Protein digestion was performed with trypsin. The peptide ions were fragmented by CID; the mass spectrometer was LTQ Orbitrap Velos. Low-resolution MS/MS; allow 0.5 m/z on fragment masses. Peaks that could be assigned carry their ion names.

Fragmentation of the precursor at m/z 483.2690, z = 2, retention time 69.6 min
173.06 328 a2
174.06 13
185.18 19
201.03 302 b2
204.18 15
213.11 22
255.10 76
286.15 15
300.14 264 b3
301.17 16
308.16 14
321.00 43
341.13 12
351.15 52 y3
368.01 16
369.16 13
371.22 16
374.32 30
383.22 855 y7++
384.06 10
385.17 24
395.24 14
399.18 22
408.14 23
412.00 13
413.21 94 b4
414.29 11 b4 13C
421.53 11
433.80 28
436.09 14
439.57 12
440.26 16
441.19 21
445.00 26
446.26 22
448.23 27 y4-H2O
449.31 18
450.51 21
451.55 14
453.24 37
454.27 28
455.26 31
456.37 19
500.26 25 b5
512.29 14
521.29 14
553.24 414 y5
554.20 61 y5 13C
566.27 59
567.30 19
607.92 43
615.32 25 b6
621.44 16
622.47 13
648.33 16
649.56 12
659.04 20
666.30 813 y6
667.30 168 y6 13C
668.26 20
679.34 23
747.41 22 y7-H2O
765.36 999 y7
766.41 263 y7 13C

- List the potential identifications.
  SLVLSDFGK, confident

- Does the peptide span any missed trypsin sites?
  There are none.

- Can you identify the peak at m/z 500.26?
  The ion b5 accounts for m/z 500.26: the first 5 residues (SLVLS), charge 1+.

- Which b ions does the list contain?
  b2, b3, b4, b5 and b6.